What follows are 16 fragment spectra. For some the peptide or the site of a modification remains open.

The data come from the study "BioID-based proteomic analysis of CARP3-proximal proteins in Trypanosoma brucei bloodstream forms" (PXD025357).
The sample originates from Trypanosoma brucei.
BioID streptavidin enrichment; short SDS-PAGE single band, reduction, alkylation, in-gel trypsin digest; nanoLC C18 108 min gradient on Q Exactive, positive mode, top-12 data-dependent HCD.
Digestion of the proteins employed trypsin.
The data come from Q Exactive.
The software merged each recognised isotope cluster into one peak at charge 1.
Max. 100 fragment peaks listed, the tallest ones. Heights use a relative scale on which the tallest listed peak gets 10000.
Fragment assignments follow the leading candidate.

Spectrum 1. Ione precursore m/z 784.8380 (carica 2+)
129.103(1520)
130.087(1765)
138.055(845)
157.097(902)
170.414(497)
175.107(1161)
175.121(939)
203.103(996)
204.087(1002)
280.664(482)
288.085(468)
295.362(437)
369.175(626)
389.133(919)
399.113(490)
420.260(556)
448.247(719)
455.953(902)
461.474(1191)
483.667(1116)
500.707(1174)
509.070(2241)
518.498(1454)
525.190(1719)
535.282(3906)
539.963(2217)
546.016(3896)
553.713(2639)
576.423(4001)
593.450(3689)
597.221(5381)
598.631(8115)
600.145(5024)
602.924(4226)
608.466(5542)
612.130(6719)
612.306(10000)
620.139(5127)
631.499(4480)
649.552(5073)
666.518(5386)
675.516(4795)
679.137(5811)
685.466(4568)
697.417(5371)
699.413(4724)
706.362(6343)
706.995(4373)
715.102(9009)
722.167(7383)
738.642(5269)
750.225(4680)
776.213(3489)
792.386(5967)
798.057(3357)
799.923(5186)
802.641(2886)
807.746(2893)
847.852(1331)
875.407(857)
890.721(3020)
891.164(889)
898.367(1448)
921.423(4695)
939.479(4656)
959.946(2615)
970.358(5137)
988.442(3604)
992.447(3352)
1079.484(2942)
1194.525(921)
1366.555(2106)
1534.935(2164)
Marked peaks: 175.107 = a2, 175.121 = y1, 203.103 = b2, 448.247 = y4, 535.282 = y5, 792.386 = y7, 921.423 = y8, 992.447 = y9, 1079.484 = y10, 1194.525 = y11, 1366.555 = y13
Peptide candidates:
  TTN(+0.98)GDSAEQESTATR (90%)
Calculated mass: 1567.6598 Da | Share of listed intensity explained: 12% | From protein: Uncharacterized protein (Tb10.70.1030, Q38B16)

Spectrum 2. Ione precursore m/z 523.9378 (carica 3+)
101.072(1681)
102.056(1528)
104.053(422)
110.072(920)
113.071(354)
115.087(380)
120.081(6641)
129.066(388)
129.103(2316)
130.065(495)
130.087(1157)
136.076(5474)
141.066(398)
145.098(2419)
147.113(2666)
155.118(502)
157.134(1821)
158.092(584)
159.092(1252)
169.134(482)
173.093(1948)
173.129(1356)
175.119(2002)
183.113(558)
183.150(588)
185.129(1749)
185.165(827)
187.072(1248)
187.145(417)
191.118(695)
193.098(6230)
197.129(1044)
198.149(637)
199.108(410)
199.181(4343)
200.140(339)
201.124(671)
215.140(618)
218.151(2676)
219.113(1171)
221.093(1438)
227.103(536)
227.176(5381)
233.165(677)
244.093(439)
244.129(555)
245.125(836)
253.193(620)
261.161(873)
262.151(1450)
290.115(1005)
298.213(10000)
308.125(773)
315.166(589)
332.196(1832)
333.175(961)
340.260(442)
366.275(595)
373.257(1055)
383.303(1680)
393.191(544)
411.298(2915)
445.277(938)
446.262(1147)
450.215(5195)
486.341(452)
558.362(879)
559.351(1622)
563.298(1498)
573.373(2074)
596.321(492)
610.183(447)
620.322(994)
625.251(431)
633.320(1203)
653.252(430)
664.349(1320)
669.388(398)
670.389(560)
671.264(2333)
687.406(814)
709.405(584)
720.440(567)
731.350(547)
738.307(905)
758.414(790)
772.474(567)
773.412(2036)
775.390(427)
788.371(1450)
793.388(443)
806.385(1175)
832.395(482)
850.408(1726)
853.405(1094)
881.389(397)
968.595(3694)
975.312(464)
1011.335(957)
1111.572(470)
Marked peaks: 101.072 = imm(Q), 102.056 = a1, 120.081 = imm(F), 158.092 = y1-17, 175.119 = y1, 215.140 = a2, 373.257 = y3, 486.341 = y4, 573.373 = y5, 620.322 = y10^2, 720.440 = y6, 1111.572 = y9
Peptide candidates:
  EISQDEFFSIVVR isolated at M+1 (85%)
Calculated mass: 1567.7882 Da | Share of listed intensity explained: 13% | From protein: Phosducin domain-containing protein (30M24.155, Q586S7)

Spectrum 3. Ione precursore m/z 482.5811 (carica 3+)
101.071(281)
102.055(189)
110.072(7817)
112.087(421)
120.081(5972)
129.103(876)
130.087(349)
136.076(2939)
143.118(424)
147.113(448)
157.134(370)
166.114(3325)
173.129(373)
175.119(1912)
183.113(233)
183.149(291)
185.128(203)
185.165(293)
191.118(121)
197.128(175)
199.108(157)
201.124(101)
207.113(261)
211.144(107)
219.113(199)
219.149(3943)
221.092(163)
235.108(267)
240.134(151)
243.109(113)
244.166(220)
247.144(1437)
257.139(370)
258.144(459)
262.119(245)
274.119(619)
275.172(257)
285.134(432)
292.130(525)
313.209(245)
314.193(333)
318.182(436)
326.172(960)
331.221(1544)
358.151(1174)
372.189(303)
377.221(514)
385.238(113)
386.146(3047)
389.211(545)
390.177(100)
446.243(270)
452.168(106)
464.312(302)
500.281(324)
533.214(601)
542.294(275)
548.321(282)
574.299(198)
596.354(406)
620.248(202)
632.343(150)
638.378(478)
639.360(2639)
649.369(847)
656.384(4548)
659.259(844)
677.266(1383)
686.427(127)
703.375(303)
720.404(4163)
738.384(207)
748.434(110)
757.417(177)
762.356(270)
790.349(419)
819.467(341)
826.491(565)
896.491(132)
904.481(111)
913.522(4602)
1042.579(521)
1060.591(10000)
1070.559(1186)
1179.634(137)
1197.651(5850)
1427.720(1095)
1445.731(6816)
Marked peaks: 110.072 = imm(H), 112.087 = imm(R-17), 120.081 = imm(F), 136.076 = imm(Y), 166.114 = y2^2, 175.119 = y1, 183.149 = internal-IP-28, 207.113 = internal-FS-28, 211.144 = internal-IP, 221.092 = a2, 235.108 = internal-FS, 240.134 = internal-SGI-18, 257.139 = internal-HF-28, 258.144 = internal-SGI, 274.119 = internal-FSG-18, 285.134 = internal-HF, 292.130 = internal-FSG, 313.209 = y2-18, 314.193 = y2-17, 326.172 = internal-PLD, 331.221 = y2, 358.151 = a3, 385.238 = y6^2, 386.146 = b3, 446.243 = y3, 533.214 = b4, 620.248 = b5, 638.378 = y5-18, 639.360 = y5-17, 656.384 = y5, 659.259 = b6-18, 677.266 = b6, 762.356 = a7, 790.349 = b7, 826.491 = y7, 896.491 = y8-17, 913.522 = y8, 1042.579 = y9-18, 1060.591 = y9, 1179.634 = y10-18, 1197.651 = y10, 1445.731 = precursor
Peptide candidates:
  (+27.99)-GYHFSGIPLDRR (85%)
Calculated mass: 1444.7211 Da | Share of listed intensity explained: 76% | From protein: Acetyl-CoA carboxylase, putative (Tb08.10K10.720, Q57YR7)

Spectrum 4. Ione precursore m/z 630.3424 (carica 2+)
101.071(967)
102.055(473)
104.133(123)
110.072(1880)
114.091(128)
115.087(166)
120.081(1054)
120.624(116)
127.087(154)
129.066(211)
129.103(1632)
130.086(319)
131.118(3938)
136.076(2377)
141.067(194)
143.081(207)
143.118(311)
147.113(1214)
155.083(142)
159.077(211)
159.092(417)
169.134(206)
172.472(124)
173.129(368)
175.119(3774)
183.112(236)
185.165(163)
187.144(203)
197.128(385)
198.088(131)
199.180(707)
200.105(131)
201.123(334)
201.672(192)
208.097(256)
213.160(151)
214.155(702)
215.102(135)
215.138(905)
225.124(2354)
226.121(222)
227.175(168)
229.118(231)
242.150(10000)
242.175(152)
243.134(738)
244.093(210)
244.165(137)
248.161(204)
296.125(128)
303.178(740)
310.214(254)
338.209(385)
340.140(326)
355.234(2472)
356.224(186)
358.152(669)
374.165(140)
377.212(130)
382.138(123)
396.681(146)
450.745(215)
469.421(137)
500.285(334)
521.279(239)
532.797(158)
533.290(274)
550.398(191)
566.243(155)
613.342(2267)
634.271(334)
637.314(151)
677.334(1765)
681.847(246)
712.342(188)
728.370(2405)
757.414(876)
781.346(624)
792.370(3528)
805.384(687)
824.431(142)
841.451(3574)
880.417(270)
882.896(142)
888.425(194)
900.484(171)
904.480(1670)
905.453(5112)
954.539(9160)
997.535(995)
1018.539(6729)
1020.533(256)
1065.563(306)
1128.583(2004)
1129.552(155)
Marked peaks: 101.071 = imm(Q), 175.119 = y1, 199.180 = internal-LL-28, 201.123 = internal-LD-28, 214.155 = a2, 225.124 = b2-17, 227.175 = internal-LL, 229.118 = internal-LD, 242.150 = b2, 303.178 = y2, 338.209 = b3-17, 355.234 = b3, 613.342 = y5-64, 677.334 = y5, 728.370 = y6-64, 792.370 = y6, 841.451 = y7-64, 888.425 = y7-17, 905.453 = y7, 954.539 = y8-64, 1018.539 = y8, 1128.583 = y9-18
Peptide candidates:
  IQLLDNM(+15.99)LQR (90%)
Calculated mass: 1258.6704 Da | Share of listed intensity explained: 65%

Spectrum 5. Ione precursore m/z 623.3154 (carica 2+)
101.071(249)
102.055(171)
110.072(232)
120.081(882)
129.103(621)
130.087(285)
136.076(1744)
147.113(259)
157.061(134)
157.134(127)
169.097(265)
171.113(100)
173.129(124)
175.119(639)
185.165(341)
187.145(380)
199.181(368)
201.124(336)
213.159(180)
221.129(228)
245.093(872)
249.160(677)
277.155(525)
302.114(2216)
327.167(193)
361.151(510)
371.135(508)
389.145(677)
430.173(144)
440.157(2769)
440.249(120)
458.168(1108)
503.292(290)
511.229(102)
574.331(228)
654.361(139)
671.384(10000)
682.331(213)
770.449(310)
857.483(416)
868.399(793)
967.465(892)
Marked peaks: 120.081 = imm(F), 169.097 = internal-PA, 171.113 = internal-IG, 175.119 = y1, 245.093 = b2, 302.114 = b3, 327.167 = internal-PASA, 361.151 = a4, 371.135 = b4-18, 389.145 = b4, 440.249 = internal-PASAI, 458.168 = b5-18, 503.292 = y5, 574.331 = y6, 654.361 = y7-17, 671.384 = y7, 770.449 = y8, 857.483 = y9
Peptide candidates:
  FN(-17.03)GSSVPASAIGR (75%)

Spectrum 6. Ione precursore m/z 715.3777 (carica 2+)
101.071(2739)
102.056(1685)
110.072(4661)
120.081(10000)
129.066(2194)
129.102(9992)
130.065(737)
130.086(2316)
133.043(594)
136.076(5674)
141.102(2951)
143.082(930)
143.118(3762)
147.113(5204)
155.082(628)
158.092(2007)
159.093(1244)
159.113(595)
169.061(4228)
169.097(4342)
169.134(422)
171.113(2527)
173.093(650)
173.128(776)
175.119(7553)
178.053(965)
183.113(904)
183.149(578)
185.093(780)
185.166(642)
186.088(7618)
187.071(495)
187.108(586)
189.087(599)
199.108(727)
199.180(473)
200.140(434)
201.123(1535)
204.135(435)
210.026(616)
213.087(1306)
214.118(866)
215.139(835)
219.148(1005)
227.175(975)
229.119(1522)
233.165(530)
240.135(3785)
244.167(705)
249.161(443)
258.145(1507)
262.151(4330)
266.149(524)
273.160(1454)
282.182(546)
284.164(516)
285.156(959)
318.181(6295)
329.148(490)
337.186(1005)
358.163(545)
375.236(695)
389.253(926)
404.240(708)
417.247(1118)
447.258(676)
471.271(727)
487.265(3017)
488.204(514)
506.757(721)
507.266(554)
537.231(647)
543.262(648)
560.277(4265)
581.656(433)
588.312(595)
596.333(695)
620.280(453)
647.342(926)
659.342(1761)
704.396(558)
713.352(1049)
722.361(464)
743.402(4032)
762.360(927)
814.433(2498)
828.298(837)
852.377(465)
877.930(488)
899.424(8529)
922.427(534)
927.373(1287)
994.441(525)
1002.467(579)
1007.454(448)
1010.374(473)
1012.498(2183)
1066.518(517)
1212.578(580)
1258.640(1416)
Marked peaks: 101.071 = imm(Q), 102.056 = imm(E), 110.072 = imm(H), 120.081 = imm(F), 129.102 = y1-18, 130.086 = y1-17, 143.118 = a2, 147.113 = y1, 171.113 = b2, 258.145 = y2-17, 318.181 = b3, 389.253 = a4, 417.247 = b4, 447.258 = y4, 506.757 = y9^2, 647.342 = y6, 762.360 = y7, 899.424 = y8, 1012.498 = y9, 1258.640 = y11
Peptide candidates:
  GIFVLHDAETAQK isolated at M+1 (99%)
Calculated mass: 1427.7409 Da | Share of listed intensity explained: 39% | From protein: Helicase, putative (Tb09.211.4430, Q38D68)

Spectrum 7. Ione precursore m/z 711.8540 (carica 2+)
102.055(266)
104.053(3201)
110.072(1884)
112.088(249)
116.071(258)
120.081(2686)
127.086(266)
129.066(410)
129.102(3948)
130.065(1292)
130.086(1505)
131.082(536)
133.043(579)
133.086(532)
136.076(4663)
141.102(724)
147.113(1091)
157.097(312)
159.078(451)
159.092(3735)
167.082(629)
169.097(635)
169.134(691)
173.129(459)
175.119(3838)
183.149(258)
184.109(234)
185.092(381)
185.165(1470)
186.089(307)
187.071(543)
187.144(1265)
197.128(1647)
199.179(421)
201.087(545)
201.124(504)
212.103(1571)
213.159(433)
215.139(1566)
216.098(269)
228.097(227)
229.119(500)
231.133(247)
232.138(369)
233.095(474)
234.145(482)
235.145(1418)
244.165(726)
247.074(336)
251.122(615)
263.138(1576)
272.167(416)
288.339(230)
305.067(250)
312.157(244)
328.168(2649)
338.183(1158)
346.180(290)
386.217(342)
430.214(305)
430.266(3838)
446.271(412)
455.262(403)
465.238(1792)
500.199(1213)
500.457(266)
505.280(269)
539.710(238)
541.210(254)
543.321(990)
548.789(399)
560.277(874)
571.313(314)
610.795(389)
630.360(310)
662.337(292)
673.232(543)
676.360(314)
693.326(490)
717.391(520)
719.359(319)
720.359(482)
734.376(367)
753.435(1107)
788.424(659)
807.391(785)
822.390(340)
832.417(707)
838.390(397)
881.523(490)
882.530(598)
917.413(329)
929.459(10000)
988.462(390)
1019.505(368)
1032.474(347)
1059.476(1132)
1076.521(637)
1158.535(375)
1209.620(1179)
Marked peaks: 104.053 = imm(M), 120.081 = imm(F), 129.102 = y1-18, 130.086 = y1-17, 147.113 = y1, 187.144 = a2, 197.128 = b2-18, 215.139 = b2, 234.145 = y2, 312.157 = internal-DPV, 328.168 = b3-18, 346.180 = b3, 430.266 = y4, 500.199 = internal-PADTD, 929.459 = y9, 1076.521 = y10
Peptide candidates:
  LTMFPADTDPVSK isolated at M+1 (99%)
Calculated mass: 1420.6908 Da | Share of listed intensity explained: 38% | From protein: Cytoplasmic dynein 2 heavy chain 1 (Tb11.02.0030, Q386R7)

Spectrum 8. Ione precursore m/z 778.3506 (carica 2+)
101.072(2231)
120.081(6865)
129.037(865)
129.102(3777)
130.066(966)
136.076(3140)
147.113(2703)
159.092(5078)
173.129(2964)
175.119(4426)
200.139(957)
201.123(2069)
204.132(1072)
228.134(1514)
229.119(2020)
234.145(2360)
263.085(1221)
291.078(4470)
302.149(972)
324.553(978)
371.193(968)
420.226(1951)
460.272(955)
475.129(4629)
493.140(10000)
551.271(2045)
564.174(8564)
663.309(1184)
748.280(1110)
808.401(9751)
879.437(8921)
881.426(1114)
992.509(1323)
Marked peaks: 120.081 = imm(F), 129.102 = y1-18, 147.113 = y1, 159.092 = imm(W), 173.129 = internal-SL-28, 201.123 = internal-SL, 234.145 = y2, 263.085 = a2, 291.078 = b2, 371.193 = internal-DALA, 420.226 = y3, 475.129 = b4-18, 493.140 = b4, 551.271 = y4, 564.174 = b5, 808.401 = y7, 879.437 = y8, 992.509 = y9
Peptide candidates:
  C(+39.99)FSDALAGSLMWSK (75%)

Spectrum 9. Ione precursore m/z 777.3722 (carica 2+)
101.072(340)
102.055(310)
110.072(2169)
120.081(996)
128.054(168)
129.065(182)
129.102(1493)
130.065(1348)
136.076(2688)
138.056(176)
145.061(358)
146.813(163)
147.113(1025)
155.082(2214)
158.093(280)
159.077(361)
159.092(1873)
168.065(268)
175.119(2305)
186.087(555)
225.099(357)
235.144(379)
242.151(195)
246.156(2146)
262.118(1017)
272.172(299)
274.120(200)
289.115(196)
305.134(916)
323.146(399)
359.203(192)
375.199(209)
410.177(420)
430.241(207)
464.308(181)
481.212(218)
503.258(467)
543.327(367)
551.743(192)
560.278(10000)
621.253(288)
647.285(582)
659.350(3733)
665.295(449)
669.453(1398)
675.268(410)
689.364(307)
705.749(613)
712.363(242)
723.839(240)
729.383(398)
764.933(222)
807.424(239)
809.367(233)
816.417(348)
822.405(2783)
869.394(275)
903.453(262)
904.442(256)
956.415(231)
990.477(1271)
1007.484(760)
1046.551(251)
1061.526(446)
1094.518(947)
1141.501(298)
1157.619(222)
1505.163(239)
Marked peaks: 102.055 = imm(E), 120.081 = imm(F), 158.093 = y1-17, 175.119 = y1, 262.118 = b2, 272.172 = y2, 359.203 = y3, 430.241 = y4, 543.327 = y5, 712.363 = y7-17, 729.383 = y7, 816.417 = y8, 903.453 = y9, 990.477 = y10, 1061.526 = y11
Peptide candidates:
  FNTEASSSGELASPR isolated at M+1 (90%)
Calculated mass: 1551.7165 Da | Share of listed intensity explained: 16% | From protein: Uncharacterized protein (Tb10.70.4610, Q38BV0)

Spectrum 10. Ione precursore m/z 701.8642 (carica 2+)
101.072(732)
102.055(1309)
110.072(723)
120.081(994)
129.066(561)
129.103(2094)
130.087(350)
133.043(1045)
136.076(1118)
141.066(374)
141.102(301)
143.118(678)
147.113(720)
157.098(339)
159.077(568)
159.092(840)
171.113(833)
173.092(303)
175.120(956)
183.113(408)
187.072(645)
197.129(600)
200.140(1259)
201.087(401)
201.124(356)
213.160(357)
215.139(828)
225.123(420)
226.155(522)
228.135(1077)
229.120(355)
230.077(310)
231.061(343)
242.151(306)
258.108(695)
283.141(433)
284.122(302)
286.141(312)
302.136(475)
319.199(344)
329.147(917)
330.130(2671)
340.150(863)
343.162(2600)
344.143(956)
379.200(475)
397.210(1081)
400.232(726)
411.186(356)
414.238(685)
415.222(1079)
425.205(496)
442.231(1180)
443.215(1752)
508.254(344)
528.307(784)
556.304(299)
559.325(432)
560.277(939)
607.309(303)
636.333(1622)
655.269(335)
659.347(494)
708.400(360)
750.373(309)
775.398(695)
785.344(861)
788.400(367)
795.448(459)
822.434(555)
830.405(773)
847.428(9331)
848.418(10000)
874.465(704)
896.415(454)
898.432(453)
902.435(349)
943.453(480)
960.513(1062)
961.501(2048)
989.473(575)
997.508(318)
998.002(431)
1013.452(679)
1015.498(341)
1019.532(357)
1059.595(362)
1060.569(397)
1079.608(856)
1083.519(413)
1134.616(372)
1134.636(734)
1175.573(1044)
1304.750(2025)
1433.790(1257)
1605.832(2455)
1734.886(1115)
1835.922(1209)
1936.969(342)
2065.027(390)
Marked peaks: 175.120 = y1, 201.124 = a2, 229.120 = b2, 283.141 = internal-PNA, 330.130 = internal-N(+0.98)DV, 344.143 = b3, 415.222 = a4, 425.205 = b4-18, 443.215 = b4, 528.307 = a5, 556.304 = b5, 636.333 = y6, 750.373 = y7, 830.405 = y8-17, 847.428 = y8, 960.513 = y9, 1059.595 = y10
Peptide candidates:
  LN(+0.98)DVIPNATTTSR (20%)
  LNDVIPN(+0.98)ATTTSR (15%)
Positional isomers that this scan does not fully resolve.

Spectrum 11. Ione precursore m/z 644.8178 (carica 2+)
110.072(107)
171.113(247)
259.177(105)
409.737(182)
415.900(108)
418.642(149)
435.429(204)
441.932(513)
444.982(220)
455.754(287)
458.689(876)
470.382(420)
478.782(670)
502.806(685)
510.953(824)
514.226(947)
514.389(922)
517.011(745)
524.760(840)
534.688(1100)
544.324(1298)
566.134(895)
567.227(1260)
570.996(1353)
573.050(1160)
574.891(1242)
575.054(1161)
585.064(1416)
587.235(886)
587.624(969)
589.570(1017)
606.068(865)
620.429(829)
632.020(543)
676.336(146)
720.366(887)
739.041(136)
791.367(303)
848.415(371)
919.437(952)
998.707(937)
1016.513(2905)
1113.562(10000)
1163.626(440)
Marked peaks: 720.366 = y7, 848.415 = y8, 1016.513 = y10, 1113.562 = y11
Peptide candidates:
  SSPPAQGSSVQSR isolated at M+1 (30%)

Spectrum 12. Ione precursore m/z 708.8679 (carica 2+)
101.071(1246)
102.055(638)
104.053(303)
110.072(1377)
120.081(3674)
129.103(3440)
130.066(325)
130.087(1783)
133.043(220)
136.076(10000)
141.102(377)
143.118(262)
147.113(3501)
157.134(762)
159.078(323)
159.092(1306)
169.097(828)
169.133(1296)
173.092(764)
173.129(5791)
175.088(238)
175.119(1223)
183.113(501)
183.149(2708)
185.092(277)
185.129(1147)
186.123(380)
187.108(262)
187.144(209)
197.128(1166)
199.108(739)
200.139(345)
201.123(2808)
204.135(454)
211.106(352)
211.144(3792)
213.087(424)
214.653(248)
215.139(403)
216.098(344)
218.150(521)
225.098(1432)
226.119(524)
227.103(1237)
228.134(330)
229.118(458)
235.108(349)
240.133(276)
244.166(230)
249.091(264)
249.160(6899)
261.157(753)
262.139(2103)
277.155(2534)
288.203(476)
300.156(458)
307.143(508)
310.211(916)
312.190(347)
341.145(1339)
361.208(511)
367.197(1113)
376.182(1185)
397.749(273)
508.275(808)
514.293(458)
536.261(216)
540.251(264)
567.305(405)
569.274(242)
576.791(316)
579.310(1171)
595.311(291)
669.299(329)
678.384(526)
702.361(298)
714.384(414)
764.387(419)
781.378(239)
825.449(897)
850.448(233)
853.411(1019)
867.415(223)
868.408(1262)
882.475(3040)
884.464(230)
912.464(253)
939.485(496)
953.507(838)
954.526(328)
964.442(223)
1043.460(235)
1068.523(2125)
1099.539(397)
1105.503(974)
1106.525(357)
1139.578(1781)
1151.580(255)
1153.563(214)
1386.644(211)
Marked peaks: 120.081 = imm(F), 129.103 = y1-18, 130.087 = y1-17, 136.076 = imm(Y), 147.113 = y1, 186.123 = y2-18, 187.108 = y2-17, 204.135 = y2, 240.133 = internal-APA, 249.160 = a2, 277.155 = b2, 300.156 = internal-LAD, 367.197 = y3, 567.305 = y5, 714.384 = y6, 882.475 = y8, 953.507 = y9, 1068.523 = y10, 1139.578 = y11
Peptide candidates:
  YLADAPAFSIYGK isolated at M+1 (99%)
Calculated mass: 1414.7133 Da | Share of listed intensity explained: 42% | From protein: Sperm-tail PG-rich repeat (Tb10.70.3380, Q38BK8)

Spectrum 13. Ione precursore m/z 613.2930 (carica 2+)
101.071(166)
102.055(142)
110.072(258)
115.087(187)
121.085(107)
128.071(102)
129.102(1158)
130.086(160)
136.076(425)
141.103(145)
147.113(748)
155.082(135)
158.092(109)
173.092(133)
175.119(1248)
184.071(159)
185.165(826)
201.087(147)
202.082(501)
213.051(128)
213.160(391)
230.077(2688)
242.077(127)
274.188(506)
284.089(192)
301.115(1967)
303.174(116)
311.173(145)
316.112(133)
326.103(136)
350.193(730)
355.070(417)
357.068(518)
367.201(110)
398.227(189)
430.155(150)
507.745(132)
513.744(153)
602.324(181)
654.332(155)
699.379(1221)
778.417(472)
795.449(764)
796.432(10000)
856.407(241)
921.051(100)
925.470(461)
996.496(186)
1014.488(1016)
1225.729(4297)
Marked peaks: 101.071 = imm(Q), 102.055 = imm(E), 158.092 = y1-17, 173.092 = internal-AE-28, 175.119 = y1, 201.087 = internal-AE, 202.082 = a2, 213.051 = b2-17, 230.077 = b2, 284.089 = b3-17, 301.115 = b3, 303.174 = y2, 316.112 = internal-DAE, 350.193 = y6^2, 430.155 = b4, 602.324 = y5, 699.379 = y6, 796.432 = y7, 925.470 = y8, 996.496 = y9
Peptide candidates:
  NDAEPPAVQ(+0.98)QR (85%)
  NDAEPPAVQQ(+0.98)R (15%)
Positional isomers that this scan does not fully resolve.
Calculated mass: 1224.5735 Da | Share of listed intensity explained: 59%

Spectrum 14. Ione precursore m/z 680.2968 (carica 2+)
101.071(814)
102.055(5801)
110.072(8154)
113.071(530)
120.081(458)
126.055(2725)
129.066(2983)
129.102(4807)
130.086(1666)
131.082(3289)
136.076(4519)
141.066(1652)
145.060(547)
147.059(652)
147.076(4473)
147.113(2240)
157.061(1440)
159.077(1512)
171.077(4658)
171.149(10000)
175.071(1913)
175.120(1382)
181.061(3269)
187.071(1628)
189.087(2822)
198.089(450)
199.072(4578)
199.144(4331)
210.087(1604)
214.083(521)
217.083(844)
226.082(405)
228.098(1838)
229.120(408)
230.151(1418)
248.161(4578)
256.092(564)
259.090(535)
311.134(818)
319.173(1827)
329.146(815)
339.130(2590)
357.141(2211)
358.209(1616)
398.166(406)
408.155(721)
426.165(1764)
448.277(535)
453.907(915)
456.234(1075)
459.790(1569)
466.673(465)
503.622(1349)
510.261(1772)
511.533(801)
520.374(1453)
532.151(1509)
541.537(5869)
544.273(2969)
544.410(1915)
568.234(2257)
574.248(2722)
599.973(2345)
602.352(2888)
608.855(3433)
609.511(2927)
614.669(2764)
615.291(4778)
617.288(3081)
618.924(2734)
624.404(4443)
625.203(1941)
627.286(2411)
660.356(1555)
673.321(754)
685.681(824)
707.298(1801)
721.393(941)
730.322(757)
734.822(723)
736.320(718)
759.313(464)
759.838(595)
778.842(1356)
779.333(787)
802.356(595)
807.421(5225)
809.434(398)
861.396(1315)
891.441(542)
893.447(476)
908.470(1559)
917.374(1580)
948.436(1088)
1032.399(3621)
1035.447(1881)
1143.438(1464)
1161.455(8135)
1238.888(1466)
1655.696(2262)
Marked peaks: nothing assigned
Peptide candidates: unknown

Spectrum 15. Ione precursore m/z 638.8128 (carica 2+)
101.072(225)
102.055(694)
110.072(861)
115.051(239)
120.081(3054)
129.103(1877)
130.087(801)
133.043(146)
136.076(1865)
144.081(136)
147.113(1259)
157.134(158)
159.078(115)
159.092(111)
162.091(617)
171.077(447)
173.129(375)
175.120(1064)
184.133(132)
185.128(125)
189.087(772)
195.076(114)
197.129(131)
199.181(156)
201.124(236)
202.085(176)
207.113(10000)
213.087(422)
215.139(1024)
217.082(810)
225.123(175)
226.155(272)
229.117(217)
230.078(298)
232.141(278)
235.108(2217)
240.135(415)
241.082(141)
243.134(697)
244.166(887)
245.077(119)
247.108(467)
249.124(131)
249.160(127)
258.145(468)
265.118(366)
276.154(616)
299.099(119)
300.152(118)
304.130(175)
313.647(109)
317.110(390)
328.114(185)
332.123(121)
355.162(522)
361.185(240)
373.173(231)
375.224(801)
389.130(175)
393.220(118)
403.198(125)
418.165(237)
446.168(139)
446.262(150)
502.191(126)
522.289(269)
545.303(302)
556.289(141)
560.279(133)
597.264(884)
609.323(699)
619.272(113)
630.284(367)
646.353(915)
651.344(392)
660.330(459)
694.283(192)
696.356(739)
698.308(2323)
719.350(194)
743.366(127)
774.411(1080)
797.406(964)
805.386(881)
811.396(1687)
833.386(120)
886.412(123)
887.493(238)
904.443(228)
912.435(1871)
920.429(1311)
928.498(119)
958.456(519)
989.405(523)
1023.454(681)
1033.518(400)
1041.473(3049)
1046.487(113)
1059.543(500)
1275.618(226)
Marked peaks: 101.072 = imm(Q), 102.055 = imm(E), 175.120 = y1, 189.087 = a2, 217.082 = b2, 232.141 = y2, 361.185 = y3, 389.130 = b4, 545.303 = y5, 630.284 = b6, 646.353 = y6, 774.411 = y7, 887.493 = y8, 1059.543 = y10, 1275.618 = precursor
Peptide candidates:
  SEGDIQTALEGR isolated at M+1 (90%)
Calculated mass: 1274.6103 Da | Share of listed intensity explained: 13% | From protein: Uncharacterized protein (Tb10.70.3540, Q38BL7)

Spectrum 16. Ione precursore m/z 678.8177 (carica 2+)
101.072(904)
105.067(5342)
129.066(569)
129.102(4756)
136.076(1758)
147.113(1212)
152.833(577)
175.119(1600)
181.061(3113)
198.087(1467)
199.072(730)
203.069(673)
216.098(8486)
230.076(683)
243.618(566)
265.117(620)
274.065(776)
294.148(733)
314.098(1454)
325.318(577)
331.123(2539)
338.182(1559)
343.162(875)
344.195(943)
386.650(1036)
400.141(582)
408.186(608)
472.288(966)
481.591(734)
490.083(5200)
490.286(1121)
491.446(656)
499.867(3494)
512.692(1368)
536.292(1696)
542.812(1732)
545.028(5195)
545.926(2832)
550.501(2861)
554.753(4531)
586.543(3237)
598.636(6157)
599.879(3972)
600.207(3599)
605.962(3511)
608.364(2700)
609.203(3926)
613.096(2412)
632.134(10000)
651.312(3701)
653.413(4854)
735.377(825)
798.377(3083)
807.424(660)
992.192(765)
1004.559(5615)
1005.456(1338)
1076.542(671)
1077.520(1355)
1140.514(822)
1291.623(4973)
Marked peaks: 101.072 = imm(Q), 129.102 = y1-18, 147.113 = y1, 198.087 = b2-18, 199.072 = b2-17, 216.098 = b2, 294.148 = y2, 314.098 = b3-17, 331.123 = b3, 344.195 = y3-64, 408.186 = y3, 472.288 = y4-64, 536.292 = y4, 651.312 = y5, 798.377 = y6, 1076.542 = y9-64, 1140.514 = y9
Peptide candidates:
  SQDNLFDKNM(+15.99)K isolated at M+1 (99%)
Calculated mass: 1354.6187 Da | Share of listed intensity explained: 24% | From protein: Microtubule-associated protein (Tb11.01.3805, Q382Y3)